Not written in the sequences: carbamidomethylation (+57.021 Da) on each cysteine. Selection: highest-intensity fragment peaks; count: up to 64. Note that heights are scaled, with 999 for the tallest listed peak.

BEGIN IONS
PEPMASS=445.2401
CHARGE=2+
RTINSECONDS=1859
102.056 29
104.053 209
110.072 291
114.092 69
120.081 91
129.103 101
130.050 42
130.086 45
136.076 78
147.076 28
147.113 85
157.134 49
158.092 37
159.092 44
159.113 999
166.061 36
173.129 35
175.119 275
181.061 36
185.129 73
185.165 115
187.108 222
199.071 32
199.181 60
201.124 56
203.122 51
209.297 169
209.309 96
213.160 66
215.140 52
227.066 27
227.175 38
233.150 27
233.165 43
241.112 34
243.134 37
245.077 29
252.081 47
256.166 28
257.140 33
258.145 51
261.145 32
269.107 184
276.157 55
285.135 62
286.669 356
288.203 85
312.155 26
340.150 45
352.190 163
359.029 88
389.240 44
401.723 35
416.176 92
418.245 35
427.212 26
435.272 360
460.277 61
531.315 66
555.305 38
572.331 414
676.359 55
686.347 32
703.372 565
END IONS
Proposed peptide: SVMHFIR
Confidence in the match: 99%
Modifications: none
Calculated monoisotopic mass: 888.4640 Da
Bond coverage: 6 of 6
Observed mass: 888.466 Da
Order taken from the database: none
What each peak is:
imm M	104.053
imm H	110.072
imm F	120.081
y1-NH3	158.092
a2	159.113
y1	175.119
b2	187.108
int. MH-CO	241.112
int. HF-CO	257.140
int. MH	269.107
int. HF	285.135
y4++	286.669
y2	288.203
y5++	352.190
y6++	401.723
int. MHF	416.176
y3-NH3	418.245
y3	435.272
y4-NH3	555.305
y4	572.331
y5-NH3	686.347
y5	703.372

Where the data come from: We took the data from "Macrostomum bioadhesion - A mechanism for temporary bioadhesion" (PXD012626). Species sampled: Macrostomum lignano. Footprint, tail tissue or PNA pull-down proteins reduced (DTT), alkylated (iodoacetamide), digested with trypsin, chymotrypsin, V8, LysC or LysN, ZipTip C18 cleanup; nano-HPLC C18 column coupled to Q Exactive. Sample conditions: strain: DV1; material: tail tissue; extract: deglycosylated. enzyme=trypsin. Instrument = Q Exactive; fragmentation = HCD.